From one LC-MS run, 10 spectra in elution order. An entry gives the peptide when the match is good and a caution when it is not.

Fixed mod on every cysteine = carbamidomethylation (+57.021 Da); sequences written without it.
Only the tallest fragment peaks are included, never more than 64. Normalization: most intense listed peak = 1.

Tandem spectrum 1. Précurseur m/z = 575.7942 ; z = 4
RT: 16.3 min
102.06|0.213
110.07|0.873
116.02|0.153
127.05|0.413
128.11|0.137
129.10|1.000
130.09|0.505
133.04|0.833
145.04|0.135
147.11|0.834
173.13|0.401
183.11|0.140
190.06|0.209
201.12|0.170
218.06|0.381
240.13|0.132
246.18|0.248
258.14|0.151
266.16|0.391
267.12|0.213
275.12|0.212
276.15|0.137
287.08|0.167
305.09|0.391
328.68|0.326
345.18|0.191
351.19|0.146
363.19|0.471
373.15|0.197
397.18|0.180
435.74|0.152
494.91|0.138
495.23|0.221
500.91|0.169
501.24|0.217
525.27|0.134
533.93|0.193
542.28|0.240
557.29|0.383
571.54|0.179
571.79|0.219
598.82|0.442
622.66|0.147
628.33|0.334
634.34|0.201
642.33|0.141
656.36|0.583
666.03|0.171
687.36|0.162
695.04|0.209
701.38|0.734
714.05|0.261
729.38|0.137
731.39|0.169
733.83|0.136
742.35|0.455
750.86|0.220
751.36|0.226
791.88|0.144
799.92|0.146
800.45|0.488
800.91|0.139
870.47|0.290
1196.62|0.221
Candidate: CGSLGNIHHKPGGGQVE(-h2o)VKSEK, uncertain or CGSLGNIHHKPGGGQVEVKS(-h2o)EK, outside chance or CGSLGNIHHKPGGGQVEVKSE(-h2o)K, outside chance
Species: Homo sapiens
Observed mass: 2299.148 Da
Fragment matches for the first candidate:
- 129.10: y(1)-H2O
- 110.07: immonium H
- 147.11: y(1)
- 133.04: a(1)
- 701.38: y(6)
- 130.09: y(1)-NH3
- 800.45: y(7)
- 363.19: y(3)
- 742.35: b(15)-NH3 2+
- 598.82: y(12) 2+
- 173.13: int(SL-CO)
- 266.16: int(HK)
- 305.09: b(3)
- 218.06: b(2)
- 628.33: y(18) 3+
- 714.05: y(21) 3+
- 751.36: b(15) 2+ isotope
- 1196.62: y(12)
- 750.86: b(15) 2+
- 571.79: prec-NH3 4+ isotope
- 501.24: b(15) 3+ isotope
- 102.06: immonium E
- 275.12: int(HH)
- 190.06: a(2)
- 695.04: y(20) 3+
- 533.93: b(16) 3+
- 345.18: y(3)-H2O
- 397.18: int(PGGGQ)
- 571.54: prec-NH3 4+
- 666.03: y(19) 3+
- 201.12: int(SL)
- 731.39: y(14) 2+
- 500.91: b(15) 3+
- 287.08: b(3)-H2O
- 258.14: y(2)-H2O
- 351.19: y(6) 2+
- 799.92: y(15) 2+
- 791.88: b(16)-NH3 2+
- 183.11: int(SL-H2O)
- 276.15: y(2)

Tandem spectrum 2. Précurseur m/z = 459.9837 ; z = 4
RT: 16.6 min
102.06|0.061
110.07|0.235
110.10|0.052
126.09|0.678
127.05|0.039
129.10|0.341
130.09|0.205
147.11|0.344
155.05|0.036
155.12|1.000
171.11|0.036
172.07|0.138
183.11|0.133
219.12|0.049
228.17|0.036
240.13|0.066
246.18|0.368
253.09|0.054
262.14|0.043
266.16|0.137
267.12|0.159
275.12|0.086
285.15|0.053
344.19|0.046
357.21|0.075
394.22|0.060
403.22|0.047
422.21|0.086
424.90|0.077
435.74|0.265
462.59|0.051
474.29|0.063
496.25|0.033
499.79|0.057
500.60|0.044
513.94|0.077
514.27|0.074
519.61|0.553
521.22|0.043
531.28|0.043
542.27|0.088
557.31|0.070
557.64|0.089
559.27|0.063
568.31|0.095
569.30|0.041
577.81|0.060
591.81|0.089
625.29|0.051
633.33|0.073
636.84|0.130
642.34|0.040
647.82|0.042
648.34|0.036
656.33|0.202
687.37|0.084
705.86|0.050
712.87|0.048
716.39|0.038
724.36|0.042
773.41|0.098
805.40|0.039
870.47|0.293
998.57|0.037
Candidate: S(ph)LGNIHHKPGGGQVEVK, secure
PTMs: phosphorylation on S1
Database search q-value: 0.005
Species: Homo sapiens
Observed mass: 1835.906 Da
Peptide ends: one end was not made by the enzyme
Order not fixed by the main ion series: G11-Q13, V14-E15
Fragment matches:
- 519.61: y(15) 3+
- 246.18: y(2)
- 147.11: y(1)
- 129.10: y(1)-H2O
- 870.47: y(9)
- 435.74: y(9) 2+
- 110.07: immonium H
- 130.09: y(1)-NH3
- 172.07: int(GN)
- 266.16: int(HK)
- 183.11: b(2)-H3PO4
- 636.84: y(12) 2+
- 773.41: y(8)
- 568.31: y(11) 2+
- 557.64: y(16) 3+ isotope
- 275.12: int(HH)
- 422.21: int(GNIH)
- 424.90: y(12) 3+
- 357.21: y(3)-H2O
- 633.33: b(13)-H3PO4 2+
- 557.31: y(16) 3+
- 240.13: b(3)-H3PO4
- 474.29: y(4)
- 102.06: immonium E
- 499.79: y(10) 2+
- 253.09: a(2)
- 285.15: int(LGN)
- 462.59: y(13) 3+
- 403.22: int(HHK)
- 500.60: y(14) 3+
- 569.30: b(12)-H3PO4 2+
- 716.39: y(7)
- 998.57: y(10)
- 171.11: int(LG)
- 228.17: y(2)-H2O
- 496.25: int(PGGGQV)

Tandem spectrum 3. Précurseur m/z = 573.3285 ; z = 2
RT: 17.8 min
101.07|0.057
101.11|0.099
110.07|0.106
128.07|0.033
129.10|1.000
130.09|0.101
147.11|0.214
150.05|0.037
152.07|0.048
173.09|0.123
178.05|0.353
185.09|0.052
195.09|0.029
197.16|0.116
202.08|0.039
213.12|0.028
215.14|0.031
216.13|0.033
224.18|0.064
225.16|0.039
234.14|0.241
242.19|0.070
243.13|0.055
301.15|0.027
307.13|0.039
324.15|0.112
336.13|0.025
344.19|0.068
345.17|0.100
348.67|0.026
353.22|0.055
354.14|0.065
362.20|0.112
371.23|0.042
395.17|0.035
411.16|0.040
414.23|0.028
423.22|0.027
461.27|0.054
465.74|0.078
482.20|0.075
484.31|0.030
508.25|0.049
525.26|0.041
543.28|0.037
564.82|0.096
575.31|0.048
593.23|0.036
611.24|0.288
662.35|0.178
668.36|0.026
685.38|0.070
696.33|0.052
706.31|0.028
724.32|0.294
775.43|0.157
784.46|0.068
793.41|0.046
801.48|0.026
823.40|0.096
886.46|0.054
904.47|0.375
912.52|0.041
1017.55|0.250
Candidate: none found
Observed mass: 1144.642 Da

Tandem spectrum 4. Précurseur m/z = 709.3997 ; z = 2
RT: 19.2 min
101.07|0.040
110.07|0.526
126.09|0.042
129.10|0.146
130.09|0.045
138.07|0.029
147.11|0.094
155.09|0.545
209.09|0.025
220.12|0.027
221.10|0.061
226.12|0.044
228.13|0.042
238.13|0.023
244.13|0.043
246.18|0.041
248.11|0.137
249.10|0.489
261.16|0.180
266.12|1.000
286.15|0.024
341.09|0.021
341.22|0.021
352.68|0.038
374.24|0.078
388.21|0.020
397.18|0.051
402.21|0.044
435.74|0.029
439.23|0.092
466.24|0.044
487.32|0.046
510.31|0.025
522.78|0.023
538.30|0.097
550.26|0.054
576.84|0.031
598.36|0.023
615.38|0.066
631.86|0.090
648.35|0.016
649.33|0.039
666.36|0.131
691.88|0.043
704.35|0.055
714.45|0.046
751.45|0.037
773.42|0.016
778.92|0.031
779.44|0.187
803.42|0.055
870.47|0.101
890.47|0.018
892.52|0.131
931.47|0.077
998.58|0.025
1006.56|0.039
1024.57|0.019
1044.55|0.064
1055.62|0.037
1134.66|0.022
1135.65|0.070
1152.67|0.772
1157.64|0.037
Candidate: HQPGGGK(ac)VQIINK, probable
PTMs: acetylation on K7
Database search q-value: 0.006
Species: Homo sapiens
Observed mass: 1416.785 Da
Order not fixed by the main ion series: H1-Q2, G4-K7
Fragment matches:
- 266.12: b(2)
- 1152.67: y(11)
- 110.07: immonium H
- 249.10: b(2)-NH3
- 261.16: y(2)
- 129.10: y(1)-H2O
- 248.11: b(2)-H2O
- 538.30: int(PGGGK(ac)V)
- 147.11: y(1)
- 439.23: int(PGGGK(ac))
- 374.24: y(3)
- 931.47: b(9)
- 1135.65: y(11)-NH3
- 615.38: y(5)
- 1044.55: b(10)
- 704.35: b(7)
- 803.42: b(8)
- 714.45: y(6)
- 487.32: y(4)
- 130.09: y(1)-NH3
- 402.21: b(8) 2+
- 226.12: int(QP)
- 466.24: b(9) 2+
- 244.13: y(2)-NH3
- 126.09: immonium K(ac)-NH3
- 228.13: int(GK(ac))
- 101.07: immonium Q
- 352.68: b(7) 2+
- 1157.64: b(11)
- 1055.62: y(10)
- 576.84: y(11) 2+
- 238.13: a(2)
- 522.78: b(10) 2+
- 341.22: int(VQI)

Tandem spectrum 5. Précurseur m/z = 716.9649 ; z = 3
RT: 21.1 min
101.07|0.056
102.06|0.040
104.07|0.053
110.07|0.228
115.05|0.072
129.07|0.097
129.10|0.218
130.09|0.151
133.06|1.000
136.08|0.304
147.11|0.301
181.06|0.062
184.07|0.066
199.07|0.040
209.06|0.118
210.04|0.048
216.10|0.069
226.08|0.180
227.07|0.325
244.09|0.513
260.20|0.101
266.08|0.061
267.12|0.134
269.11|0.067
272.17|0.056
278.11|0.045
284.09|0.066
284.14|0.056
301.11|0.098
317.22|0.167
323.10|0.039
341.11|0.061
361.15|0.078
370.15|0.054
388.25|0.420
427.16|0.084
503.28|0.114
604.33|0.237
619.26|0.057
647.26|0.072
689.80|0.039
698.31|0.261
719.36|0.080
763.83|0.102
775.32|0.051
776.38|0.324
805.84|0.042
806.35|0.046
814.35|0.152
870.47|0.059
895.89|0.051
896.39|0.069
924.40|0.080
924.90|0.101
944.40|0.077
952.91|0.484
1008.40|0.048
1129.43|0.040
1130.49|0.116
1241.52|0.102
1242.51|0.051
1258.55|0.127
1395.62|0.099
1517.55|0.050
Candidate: DQGGYTMHQ(-nh3)DQEGDTDAGLK, uncertain or DQGGYTMHQDQ(-nh3)EGDTDAGLK, outside chance or DQ(-nh3)GGYTMHQDQEGDTDAGLK, outside chance
Observed mass: 2147.873 Da
Fragment matches for the first candidate:
- 244.09: b(2)
- 388.25: y(4)
- 227.07: b(2)-NH3
- 776.38: y(8)
- 136.08: immonium Y
- 147.11: y(1)
- 604.33: y(6)
- 110.07: immonium H
- 129.10: y(1)-H2O
- 226.08: b(2)-H2O
- 317.22: y(3)
- 130.09: y(1)-NH3
- 1130.49: y(11)-H2O
- 503.28: y(5)
- 1241.52: y(12)-H2O
- 260.20: y(2)
- 301.11: b(3)
- 129.07: int(AG)
- 719.36: y(7)
- 944.40: y(18)-H2O 2+
- 115.05: int(GG)
- 216.10: a(2)
- 269.11: int(MH)
- 284.09: b(3)-NH3
- 341.11: b(4)-NH3
- 101.07: immonium Q
- 370.15: int(TMH)
- 1242.51: y(12)-NH3
- 806.35: y(15)-H2O 2+ isotope
- 278.11: int(GGY)
- 805.84: y(15)-H2O 2+
- 102.06: immonium E
- 689.80: y(13)-H2O 2+

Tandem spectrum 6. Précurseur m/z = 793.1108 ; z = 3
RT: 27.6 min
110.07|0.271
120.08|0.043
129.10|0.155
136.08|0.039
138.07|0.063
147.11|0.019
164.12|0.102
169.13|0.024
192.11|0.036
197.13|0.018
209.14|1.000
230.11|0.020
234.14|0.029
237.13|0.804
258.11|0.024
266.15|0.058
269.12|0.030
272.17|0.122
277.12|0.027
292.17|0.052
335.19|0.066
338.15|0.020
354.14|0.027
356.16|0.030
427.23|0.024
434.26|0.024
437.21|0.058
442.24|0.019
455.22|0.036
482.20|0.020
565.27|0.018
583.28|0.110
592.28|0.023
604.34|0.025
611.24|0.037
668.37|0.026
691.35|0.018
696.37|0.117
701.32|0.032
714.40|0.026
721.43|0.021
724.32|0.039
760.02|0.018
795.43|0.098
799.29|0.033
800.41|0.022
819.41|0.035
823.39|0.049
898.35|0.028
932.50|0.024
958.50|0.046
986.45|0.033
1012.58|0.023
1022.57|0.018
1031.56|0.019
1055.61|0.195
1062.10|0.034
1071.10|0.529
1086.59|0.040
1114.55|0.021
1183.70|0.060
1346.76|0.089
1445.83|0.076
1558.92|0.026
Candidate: HVPGGGSVQIVYKPVDLS(-h2o)KVTSK, uncertain or HVPGGGSVQIVYKPVD(-h2o)LSKVTSK, uncertain
Species: Homo sapiens
Observed mass: 2376.311 Da
Fragment matches for the first candidate:
- 209.14: a(2)
- 237.13: b(2)
- 1071.10: y(21) 2+
- 110.07: immonium H
- 1055.61: y(10)
- 129.10: y(1)-H2O
- 1346.76: y(12)
- 1445.83: y(13)
- 335.19: y(3)
- 1183.70: y(11)
- 292.17: int(YK)
- 136.08: immonium Y
- 455.22: int(PGGGSV)
- 819.41: b(9)
- 1062.10: y(21)-H2O 2+
- 356.16: int(PGGGS)
- 269.12: int(PGGG)
- 234.14: y(2)
- 714.40: y(21) 3+
- 1558.92: y(14)
- 169.13: int(VP-CO)
- 434.26: y(4)
- 932.50: b(10)
- 592.28: b(7)
- 147.11: y(1)
- 1031.56: b(11)
- 197.13: int(VP)
- 1022.57: y(20) 2+
- 691.35: b(8)

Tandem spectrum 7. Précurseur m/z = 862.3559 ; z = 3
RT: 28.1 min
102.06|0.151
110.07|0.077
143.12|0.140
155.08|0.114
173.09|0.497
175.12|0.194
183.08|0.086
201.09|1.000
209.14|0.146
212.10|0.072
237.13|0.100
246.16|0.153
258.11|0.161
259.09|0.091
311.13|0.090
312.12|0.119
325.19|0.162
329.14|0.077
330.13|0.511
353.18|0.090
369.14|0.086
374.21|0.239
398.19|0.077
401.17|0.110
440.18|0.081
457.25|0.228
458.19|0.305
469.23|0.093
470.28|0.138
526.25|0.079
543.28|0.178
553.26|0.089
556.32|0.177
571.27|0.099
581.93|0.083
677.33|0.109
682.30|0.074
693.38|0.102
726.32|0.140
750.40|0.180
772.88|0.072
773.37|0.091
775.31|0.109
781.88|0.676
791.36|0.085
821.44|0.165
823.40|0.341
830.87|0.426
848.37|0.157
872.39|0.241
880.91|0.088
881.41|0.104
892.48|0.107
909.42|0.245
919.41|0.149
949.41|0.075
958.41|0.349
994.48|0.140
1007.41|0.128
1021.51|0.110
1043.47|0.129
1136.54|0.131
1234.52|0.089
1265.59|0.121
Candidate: AEEAGIGDT(ph)PSLEDEAAGHVT(ph)QAR as its M+1 isotope, secure
PTMs: phosphorylation on T9 and phosphorylation on T21
Observed mass: 2584.046 Da (M+1 peak)
Order not fixed by the main ion series: A1-E2, G7-T9, P10-E13, D14-A16, H19-T21
Fragment matches:
- 201.09: b(2)
- 781.88: y(15)-H3PO4 2+
- 330.13: b(3)
- 173.09: a(2)
- 830.87: y(15) 2+
- 958.41: y(18)-H3PO4 2+
- 458.19: b(5)
- 872.39: y(16)-H3PO4 2+
- 374.21: y(3)
- 457.25: y(4)-H3PO4
- 175.12: y(1)
- 750.40: y(7)-H3PO4
- 543.28: a(6)
- 556.32: y(5)-H3PO4
- 821.44: y(8)-H3PO4
- 258.11: int(EAG)
- 848.37: y(7)
- 246.16: y(2)
- 102.06: immonium E
- 919.41: y(8)
- 209.14: int(HV-CO)
- 1136.54: y(11)-H3PO4
- 1043.47: y(20)-H3PO4 2+
- 1007.41: y(18) 2+
- 1265.59: y(12)-H3PO4
- 312.12: b(3)-H2O
- 401.17: b(4)
- 1021.51: y(10)-H3PO4
- 892.48: y(9)-H3PO4
- 693.38: y(6)-H3PO4
- 237.13: int(HV)
- 571.27: b(6)
- 259.09: int(EE)
- 553.26: b(6)-H2O
- 1234.52: y(11)
- 183.08: b(2)-H2O
- 791.36: y(6)
- 440.18: b(5)-H2O
- 329.14: int(EAAG)
- 110.07: immonium H

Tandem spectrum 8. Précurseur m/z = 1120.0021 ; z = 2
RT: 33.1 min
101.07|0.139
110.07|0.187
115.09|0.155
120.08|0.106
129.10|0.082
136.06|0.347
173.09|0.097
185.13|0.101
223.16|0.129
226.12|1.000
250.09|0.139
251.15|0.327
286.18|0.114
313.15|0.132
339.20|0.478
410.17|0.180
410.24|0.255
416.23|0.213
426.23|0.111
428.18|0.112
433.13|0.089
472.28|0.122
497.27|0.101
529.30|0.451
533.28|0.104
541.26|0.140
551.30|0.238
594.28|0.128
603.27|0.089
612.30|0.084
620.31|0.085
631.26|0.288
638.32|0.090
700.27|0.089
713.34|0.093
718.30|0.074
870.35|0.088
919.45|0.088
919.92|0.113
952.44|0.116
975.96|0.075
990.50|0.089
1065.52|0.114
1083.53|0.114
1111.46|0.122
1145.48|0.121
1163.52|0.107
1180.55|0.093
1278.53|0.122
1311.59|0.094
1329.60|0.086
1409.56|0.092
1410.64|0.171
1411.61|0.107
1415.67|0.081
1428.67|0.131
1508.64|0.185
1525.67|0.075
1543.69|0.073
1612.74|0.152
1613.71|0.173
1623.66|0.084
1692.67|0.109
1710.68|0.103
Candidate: HLS(ph)NVSSTGSIDMVDSPQLAT, outside chance or HLSNVSS(ph)TGSIDMVDSPQLAT, outside chance or HLSNVSST(ph)GSIDMVDSPQLAT, outside chance or HLSNVS(ph)STGSIDMVDSPQLAT, outside chance
Species: Homo sapiens
Observed mass: 2237.990 Da
Fragment matches for the first candidate:
- 339.20: int(PQL)
- 529.30: y(5)
- 251.15: b(2)
- 631.26: b(5)
- 410.24: int(PQLA)
- 110.07: immonium H
- 1508.64: b(14)
- 1410.64: b(14)-H3PO4
- 1612.74: b(16)-H3PO4
- 101.07: immonium Q
- 313.15: int(SPQ)
- 223.16: a(2)
- 1278.53: b(12)
- 1145.48: b(11)-H2O
- 952.44: b(10)-H3PO4
- 286.18: y(3)-H2O
- 1065.52: b(11)-H3PO4
- 428.18: int(DSPQ)
- 426.23: int(SPQL)
- 1692.67: b(16)-H2O
- 1163.52: b(11)
- 533.28: b(5)-H3PO4
- 1710.68: b(16)
- 173.09: y(2)-H2O
- 1311.59: b(13)-H3PO4
- 1180.55: b(12)-H3PO4
- 713.34: y(7)-H2O
- 1409.56: b(13)
- 700.27: b(6)-H2O
- 620.31: b(6)-H3PO4
- 1623.66: b(15)
- 1525.67: b(15)-H3PO4
- 975.96: b(19)-H3PO4 2+
- 718.30: b(6)

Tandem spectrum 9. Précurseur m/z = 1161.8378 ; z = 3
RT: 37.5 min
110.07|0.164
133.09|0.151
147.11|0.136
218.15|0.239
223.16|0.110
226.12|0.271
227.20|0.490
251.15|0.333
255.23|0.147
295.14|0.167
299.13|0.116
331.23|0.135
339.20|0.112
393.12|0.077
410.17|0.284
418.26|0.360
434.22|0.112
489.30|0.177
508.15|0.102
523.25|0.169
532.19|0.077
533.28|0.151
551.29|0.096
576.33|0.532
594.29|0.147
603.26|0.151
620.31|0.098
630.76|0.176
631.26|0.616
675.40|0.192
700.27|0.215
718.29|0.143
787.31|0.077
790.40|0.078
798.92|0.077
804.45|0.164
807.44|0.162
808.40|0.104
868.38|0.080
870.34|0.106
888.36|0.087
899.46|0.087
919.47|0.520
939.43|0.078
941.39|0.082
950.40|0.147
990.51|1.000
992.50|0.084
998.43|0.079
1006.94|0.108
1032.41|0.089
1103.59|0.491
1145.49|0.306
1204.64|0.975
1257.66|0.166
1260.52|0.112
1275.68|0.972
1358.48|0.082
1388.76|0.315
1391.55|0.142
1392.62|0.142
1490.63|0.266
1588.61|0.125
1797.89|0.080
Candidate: HLS(ph)NVSSTGS(ph)IDMVDS(ph)PQLATLADEVSASLAK, uncertain or HLS(ph)NVSS(ph)TGSIDMVDS(ph)PQLATLADEVSASLAK, outside chance or HLS(ph)NVSST(ph)GSIDMVDS(ph)PQLATLADEVSASLAK, outside chance
Species: Homo sapiens
Observed mass: 3482.492 Da
Fragment matches for the first candidate:
- 990.51: y(10)
- 1204.64: y(12)
- 1275.68: y(13)
- 631.26: b(5)
- 576.33: y(6)
- 919.47: y(9)
- 1103.59: y(11)
- 418.26: y(4)
- 251.15: b(2)
- 1388.76: y(14)
- 1145.49: b(11)-H3PO4
- 226.12: int(PQ)
- 1490.63: b(14)-H3PO4
- 218.15: y(2)
- 700.27: b(6)-H2O
- 675.40: y(7)
- 489.30: y(5)
- 630.76: b(12)-H3PO4 2+
- 1257.66: y(13)-H2O
- 804.45: y(8)
- 110.07: immonium H
- 807.44: y(16) 2+
- 603.26: a(5)
- 533.28: b(5)-H3PO4
- 718.29: b(6)
- 1391.55: b(13)-H3PO4
- 147.11: y(1)
- 331.23: y(3)
- 1588.61: b(14)
- 339.20: int(PQL)
- 434.22: b(4)-H3PO4
- 1260.52: b(12)-H3PO4
- 223.16: a(2)
- 508.15: int(DS(ph)PQ)
- 620.31: b(6)-H3PO4
- 1032.41: b(10)-H3PO4
- 899.46: y(18)-H3PO4 2+
- 888.36: b(8)-H2O
- 798.92: y(16)-NH3 2+
- 393.12: int(S(ph)PQ)
- 532.19: b(4)
- 787.31: b(7)-H2O

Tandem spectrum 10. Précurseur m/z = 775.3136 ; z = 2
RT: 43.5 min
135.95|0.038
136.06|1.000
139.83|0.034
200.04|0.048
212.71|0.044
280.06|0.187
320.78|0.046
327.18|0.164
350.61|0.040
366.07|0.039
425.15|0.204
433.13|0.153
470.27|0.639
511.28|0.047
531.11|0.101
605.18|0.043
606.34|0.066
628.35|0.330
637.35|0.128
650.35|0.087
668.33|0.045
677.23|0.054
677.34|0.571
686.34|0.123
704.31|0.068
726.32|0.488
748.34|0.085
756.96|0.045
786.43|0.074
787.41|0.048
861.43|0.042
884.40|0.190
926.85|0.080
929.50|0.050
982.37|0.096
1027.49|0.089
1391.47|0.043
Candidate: SRT(ph)PS(ph)LPT(ph)PPTR, favoured or S(ph)RTPS(ph)LPT(ph)PPTR, outside chance
Species: Homo sapiens
Observed mass: 1548.613 Da
Fragment matches for the first candidate:
- 470.27: y(4)
- 726.32: prec-H3PO4 2+
- 425.15: b(3)
- 327.18: b(3)-H3PO4
- 982.37: b(8)-H3PO4
- 1027.49: y(9)-H3PO4
- 650.35: y(6)-H3PO4
- 748.34: y(6)
- 704.31: b(6)-H3PO4
- 861.43: y(7)

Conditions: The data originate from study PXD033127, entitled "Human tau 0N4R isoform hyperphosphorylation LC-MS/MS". Taxonomy: Homo sapiens. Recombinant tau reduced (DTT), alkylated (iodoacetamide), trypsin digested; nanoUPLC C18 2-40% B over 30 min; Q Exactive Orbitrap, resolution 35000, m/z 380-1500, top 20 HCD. Recorded for this sample: material: recombinant tau 0N4R protein; genotype: wild type tau; treatment: PKA then SAPK4 phosphorylation. Enzyme used for proteolysis: trypsin. The data come from Q Exactive.